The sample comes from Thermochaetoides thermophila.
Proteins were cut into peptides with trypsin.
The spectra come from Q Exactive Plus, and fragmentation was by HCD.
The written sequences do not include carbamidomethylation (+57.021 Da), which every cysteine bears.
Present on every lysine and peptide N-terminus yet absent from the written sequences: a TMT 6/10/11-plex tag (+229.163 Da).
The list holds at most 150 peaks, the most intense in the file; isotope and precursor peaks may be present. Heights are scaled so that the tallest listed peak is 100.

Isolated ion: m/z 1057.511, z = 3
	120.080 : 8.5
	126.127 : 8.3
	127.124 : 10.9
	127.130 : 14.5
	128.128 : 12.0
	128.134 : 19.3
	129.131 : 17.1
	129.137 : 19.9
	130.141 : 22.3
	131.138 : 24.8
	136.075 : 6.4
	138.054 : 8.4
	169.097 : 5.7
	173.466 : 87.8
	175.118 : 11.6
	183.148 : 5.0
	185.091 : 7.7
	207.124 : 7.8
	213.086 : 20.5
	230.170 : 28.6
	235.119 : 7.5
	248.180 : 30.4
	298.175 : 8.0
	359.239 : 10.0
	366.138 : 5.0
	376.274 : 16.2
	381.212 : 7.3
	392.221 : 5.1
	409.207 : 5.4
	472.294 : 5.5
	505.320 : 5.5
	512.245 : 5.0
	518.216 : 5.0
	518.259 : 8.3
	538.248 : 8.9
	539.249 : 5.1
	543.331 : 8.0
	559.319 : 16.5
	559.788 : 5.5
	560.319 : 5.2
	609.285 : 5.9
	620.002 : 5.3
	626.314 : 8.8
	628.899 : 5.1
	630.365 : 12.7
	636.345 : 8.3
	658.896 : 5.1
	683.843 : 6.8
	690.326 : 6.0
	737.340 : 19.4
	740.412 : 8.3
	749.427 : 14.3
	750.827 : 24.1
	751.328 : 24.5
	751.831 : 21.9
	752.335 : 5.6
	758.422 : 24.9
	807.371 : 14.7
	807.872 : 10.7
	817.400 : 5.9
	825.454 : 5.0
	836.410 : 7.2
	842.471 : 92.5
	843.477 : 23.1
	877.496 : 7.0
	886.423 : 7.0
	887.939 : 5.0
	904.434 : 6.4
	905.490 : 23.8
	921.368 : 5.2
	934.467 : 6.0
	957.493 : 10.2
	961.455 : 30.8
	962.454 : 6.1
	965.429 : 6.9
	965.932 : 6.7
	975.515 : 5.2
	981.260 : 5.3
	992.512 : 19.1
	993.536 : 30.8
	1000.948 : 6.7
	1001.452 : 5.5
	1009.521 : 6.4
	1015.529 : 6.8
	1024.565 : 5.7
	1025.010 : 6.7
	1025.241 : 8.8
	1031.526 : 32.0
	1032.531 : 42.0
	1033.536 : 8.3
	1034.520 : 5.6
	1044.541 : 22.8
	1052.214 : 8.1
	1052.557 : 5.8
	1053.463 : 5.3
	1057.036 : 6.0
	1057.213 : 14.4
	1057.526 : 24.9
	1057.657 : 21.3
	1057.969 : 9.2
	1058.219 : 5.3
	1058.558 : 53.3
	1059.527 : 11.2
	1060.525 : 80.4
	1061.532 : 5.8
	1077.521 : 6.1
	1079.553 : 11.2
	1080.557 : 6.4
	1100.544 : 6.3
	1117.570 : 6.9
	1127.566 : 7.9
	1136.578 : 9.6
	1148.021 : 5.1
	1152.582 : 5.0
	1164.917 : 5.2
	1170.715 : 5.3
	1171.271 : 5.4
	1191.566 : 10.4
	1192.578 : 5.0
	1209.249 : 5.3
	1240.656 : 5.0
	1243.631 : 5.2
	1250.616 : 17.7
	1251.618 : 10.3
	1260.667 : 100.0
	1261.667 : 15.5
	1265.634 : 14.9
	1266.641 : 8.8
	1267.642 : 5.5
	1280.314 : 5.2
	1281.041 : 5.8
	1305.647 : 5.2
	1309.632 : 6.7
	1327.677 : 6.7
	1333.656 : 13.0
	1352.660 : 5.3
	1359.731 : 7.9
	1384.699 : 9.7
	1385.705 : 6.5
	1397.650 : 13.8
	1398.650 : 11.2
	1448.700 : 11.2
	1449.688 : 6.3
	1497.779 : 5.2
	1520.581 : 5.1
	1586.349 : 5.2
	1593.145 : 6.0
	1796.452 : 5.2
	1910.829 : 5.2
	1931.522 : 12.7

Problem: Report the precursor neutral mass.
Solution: 3169.511 Da, the result of (m/z minus 1.00728) times 3.

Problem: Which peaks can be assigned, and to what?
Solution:
y1	175.12
y3	359.24
y5	559.32
y8	842.47
y9	957.49
y11	1191.57
y14	1448.70
b2	472.29
b3	543.33
b4	630.37
b5	758.42
b6	905.49
b7	992.51
b8	1079.55
b9	1136.58
b11	1250.62
b12	1397.65
y11-64	1127.57
y12-64	1240.66
y13-64	1327.68
y14-64	1384.70
y15-64	1497.78
b5-18	740.41
b12-64	1333.66
a6	877.50
imm F	120.08
cleaved tag	230.17
tag reporter	126.13
tag reporter	127.12
tag reporter	127.13
tag reporter	128.13
tag reporter	128.13
tag reporter	129.13
tag reporter	129.14
tag reporter	130.14
tag reporter	131.14
y5 M+1	560.32
y8 M+1	843.48
b8 M+1	1080.56
y11 M+1	1192.58
b11 M+1	1251.62
y14-64 M+1	1385.71
b12 M+1	1398.65

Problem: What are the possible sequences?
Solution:
1. ELASQFSSGGGM(ox)PDIGSLM(ox)SDPSVAELAR 99%

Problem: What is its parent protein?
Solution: Small glutamine-rich tetratricopeptide repeat-containing protein 2-like protein (CTHT_0031300, G0S4K2, Chaetomium thermophilum), residues 318 to 346.

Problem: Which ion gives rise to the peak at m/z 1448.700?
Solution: m/z 1448.700 is labelled y14, which refers to the last 14 residues (GSLMSDPSVAELAR), charge 1+.